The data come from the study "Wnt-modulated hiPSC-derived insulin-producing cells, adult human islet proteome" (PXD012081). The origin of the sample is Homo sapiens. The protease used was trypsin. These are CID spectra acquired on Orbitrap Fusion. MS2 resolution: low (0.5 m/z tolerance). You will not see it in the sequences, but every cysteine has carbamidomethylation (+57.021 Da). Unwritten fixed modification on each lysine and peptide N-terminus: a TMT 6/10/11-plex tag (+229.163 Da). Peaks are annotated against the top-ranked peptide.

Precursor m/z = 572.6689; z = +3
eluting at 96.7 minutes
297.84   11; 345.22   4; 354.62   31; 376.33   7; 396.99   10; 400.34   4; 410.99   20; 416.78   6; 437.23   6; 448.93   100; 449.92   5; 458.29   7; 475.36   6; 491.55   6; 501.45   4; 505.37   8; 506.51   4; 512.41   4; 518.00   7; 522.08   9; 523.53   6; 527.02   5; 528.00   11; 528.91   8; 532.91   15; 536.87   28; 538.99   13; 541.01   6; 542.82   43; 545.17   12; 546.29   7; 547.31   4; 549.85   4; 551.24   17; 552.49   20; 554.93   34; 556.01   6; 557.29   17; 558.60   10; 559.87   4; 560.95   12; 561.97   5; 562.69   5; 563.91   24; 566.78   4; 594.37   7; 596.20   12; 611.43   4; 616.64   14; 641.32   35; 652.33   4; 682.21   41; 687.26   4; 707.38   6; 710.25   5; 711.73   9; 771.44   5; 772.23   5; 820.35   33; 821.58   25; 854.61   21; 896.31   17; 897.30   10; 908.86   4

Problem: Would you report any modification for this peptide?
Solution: Yes (oxidation on M9).

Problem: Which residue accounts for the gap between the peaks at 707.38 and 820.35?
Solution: The observed gap, 112.97, agrees with the residue mass of leucine or isoleucine (L/I), 113.08.

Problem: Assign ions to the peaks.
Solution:
- 376.33: y1
- 652.33: y3
- 896.31: y5
- 448.93: y5^2
- 594.37: b4
- 297.84: b4^2
- 707.38: b5
- 354.62: b5^2
- 820.35: b6
- 410.99: b6^2
- 532.91: b8^2
- 897.30: y5 13C

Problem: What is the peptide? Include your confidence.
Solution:
1. AVGHLIPFM[+15.9949]EK (good, 95%)

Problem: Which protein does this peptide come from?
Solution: Methionine synthase (MTR, Q99707), residues 743 to 753.

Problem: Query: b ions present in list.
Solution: b4, b5, b6 and b8.

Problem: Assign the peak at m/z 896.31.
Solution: mz=896.31; ion=y5; description=the last 5 residues (PFMEK), charge 1+